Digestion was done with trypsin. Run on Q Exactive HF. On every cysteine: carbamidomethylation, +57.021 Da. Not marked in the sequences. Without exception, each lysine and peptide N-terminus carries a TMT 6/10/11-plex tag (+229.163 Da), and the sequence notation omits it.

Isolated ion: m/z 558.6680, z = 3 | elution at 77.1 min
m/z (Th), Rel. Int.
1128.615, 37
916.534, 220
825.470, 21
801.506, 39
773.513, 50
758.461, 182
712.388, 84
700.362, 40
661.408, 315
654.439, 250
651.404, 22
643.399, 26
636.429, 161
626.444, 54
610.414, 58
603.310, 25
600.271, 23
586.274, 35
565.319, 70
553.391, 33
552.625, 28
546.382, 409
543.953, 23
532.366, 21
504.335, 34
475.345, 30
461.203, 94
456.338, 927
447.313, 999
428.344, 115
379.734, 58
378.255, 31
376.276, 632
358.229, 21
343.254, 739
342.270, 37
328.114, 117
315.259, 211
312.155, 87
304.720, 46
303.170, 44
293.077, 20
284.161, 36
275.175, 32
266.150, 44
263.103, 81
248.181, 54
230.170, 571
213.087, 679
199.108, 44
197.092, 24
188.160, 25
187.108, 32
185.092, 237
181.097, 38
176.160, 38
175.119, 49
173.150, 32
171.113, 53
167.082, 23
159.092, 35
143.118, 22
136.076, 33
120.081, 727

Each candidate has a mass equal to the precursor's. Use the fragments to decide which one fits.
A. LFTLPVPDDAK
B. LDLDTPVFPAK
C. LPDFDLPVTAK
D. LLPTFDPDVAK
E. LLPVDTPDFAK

D.

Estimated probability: 99%
Annotated peaks: 120.08 F immonium, 143.12 VA-CO internal, 171.11 VA internal, 181.10 PT-H2O internal, 185.09 DP-CO internal, 199.11 PT internal, 213.09 DP internal, 230.17 tag ion, 263.10 FD internal, 312.16 PDV internal, 315.26 a1+, 328.11 DPD internal, 343.25 b1+, 376.28 y1+, 379.73 y5++, 428.34 a2+, 447.31 y2+, 456.34 b2+, 461.20 PTFD internal, 546.38 y3+, 553.39 b3+, 626.44 a4+, 636.43 b4-H2O+, 643.40 y4-H2O+, 654.44 b4+, 661.41 y4+, 758.46 y5+, 773.51 a5+, 801.51 b5+, 916.53 b6+, 1128.62 b8+